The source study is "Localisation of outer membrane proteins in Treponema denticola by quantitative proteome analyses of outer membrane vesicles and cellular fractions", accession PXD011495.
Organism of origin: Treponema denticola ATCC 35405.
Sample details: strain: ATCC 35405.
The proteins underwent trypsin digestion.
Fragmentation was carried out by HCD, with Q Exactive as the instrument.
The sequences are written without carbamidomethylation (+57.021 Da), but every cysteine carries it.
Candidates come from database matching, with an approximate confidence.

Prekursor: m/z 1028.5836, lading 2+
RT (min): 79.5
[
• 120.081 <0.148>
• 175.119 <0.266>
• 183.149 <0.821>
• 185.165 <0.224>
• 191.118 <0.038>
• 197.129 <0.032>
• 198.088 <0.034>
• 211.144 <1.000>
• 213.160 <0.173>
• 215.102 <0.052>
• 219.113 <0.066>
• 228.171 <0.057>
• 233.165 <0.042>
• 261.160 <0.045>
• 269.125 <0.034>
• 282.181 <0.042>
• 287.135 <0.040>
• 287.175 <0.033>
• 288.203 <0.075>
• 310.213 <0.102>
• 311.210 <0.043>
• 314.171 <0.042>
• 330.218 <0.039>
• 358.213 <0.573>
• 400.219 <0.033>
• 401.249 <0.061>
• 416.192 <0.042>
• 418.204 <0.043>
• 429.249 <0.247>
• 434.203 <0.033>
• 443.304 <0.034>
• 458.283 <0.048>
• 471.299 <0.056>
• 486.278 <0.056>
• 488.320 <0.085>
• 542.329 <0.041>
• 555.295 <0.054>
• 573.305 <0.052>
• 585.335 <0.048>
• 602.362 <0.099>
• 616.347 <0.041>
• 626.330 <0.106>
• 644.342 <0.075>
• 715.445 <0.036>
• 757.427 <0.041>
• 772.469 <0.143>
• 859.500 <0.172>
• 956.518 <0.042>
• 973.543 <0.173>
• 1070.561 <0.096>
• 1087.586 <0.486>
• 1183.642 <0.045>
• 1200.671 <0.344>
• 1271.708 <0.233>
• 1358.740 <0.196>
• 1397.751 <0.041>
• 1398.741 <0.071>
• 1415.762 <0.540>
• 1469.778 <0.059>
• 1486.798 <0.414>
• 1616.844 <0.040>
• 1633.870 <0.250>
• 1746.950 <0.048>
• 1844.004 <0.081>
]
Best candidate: IVPLFAGSAINNSGLNSLLR - confident
PTMs: none
Molecular formula: C92H154N26O27
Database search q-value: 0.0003
Protein: Elongation factor G (TDE_0947, Q73P52)
Protein's organism: Treponema denticola
Neutral mass: 2055.153 Da
Stretches of unproven order: I1-V2, S17-L18
Fragment matches: 120.081 is imm. F | 175.119 is y1 | 183.149 is internal PL-CO | 185.165 is a2 | 191.118 is internal FA-CO | 197.129 is internal VP | 211.144 is internal PL | 213.160 is b2 | 219.113 is internal FA | 233.165 is internal LF-CO | 261.160 is internal LF | 287.135 is internal AGSA | 288.203 is y2 | 310.213 is b3 | 358.213 is internal PLF | 429.249 is internal PLFA | 488.320 is y4 | 573.305 is internal PLFAGS | 585.335 is y5-NH3 | 602.362 is y5 | 715.445 is y6 | 772.469 is y7 | 859.500 is y8 | 956.518 is y9-NH3 | 973.543 is y9 | 1070.561 is y10-NH3 | 1087.586 is y10 | 1183.642 is y11-NH3 | 1200.671 is y11 | 1271.708 is y12 | 1358.740 is y13 | 1397.751 is y14-H2O | 1398.741 is y14-NH3 | 1415.762 is y14 | 1469.778 is y15-NH3 | 1486.798 is y15 | 1616.844 is y16-NH3 | 1633.870 is y16 | 1746.950 is y17 | 1844.004 is y18